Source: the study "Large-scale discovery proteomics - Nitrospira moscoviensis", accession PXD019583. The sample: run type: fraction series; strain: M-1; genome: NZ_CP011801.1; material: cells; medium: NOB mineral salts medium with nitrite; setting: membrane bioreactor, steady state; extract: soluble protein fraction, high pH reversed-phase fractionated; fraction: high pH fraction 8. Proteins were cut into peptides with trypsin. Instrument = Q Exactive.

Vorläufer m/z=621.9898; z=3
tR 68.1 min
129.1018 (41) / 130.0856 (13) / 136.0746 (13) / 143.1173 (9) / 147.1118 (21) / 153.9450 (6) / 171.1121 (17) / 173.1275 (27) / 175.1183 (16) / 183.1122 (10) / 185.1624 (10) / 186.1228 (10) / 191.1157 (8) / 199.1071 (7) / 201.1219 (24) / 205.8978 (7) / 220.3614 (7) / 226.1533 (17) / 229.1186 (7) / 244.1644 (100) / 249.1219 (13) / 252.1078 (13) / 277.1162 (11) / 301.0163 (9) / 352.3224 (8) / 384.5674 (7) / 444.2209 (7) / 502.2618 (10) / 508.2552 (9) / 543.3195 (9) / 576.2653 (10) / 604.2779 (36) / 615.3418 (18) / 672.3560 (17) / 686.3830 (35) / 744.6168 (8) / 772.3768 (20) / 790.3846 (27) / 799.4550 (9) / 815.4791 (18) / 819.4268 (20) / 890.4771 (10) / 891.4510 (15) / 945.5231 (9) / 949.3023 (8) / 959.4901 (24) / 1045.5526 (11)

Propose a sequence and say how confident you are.
EVAAHNPALAAFELADPK [99%]

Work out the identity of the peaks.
[(147.1118, "y1 +K"), (244.1644, "y2 +P"), (543.3195, "y5 +LAD"), (672.3560, "y6 +E"), (819.4268, "y7 +F"), (890.4771, "y8 +A"), (229.1186, "b2 +EV"), (508.2552, "b5 +AAH"), (790.3846, "b8 +NPA"), (1045.5526, "b11 +LAA"), (129.1018, "y1-H2O"), (130.0856, "y1-NH3"), (226.1533, "y2-H2O"), (604.2779, "b6-H2O"), (772.3768, "b8-H2O"), (201.1219, "a2"), (143.1173, "int(VA-CO)"), (171.1121, "int(VA)"), (249.1219, "int(FE-CO)"), (252.1078, "int(HN)"), (277.1162, "int(FE)")]

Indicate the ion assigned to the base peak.
Ion: y2. m/z: 244.1644. Corresponds to the last 2 residues (PK), charge 1+.

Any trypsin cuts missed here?
The peptide contains none.